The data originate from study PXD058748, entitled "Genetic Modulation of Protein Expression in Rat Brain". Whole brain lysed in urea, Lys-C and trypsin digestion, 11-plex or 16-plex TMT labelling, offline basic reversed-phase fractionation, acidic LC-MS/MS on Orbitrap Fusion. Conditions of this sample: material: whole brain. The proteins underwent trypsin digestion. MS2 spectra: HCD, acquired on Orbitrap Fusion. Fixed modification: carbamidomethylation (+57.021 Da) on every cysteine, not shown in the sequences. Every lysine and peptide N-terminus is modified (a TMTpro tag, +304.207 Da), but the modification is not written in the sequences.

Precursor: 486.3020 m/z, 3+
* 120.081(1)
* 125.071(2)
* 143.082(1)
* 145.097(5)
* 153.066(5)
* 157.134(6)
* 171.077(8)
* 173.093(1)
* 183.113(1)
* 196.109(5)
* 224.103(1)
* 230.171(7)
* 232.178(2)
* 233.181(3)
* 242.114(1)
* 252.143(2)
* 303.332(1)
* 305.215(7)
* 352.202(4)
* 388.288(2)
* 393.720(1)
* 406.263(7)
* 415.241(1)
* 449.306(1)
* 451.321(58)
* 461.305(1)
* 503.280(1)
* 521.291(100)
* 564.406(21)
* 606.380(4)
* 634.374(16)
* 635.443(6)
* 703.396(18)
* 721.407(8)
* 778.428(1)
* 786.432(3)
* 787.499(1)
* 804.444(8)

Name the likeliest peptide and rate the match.
TDISTALK (prob. 99%)

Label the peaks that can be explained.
{"TA-28 internal": 145.10, "TA internal": 173.09, "tag ion": 305.22, "b1": 406.26, "y1": 451.32, "b2-18": 503.28, "b2": 521.29, "y2": 564.41, "a3": 606.38, "b3": 634.37, "y3": 635.44, "b4-18": 703.40, "b4": 721.41, "b5-18": 804.44}

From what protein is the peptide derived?
Neurofilament medium polypeptide (Nefm, P12839), residues 263 to 270.

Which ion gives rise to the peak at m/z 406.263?
The identity of the m/z 406.263 peak is b1: the first residue (T), charge 1+.

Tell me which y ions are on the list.
y1, y2 and y3.

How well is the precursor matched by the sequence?
The expected m/z is 486.3004, making the error +3.3 ppm.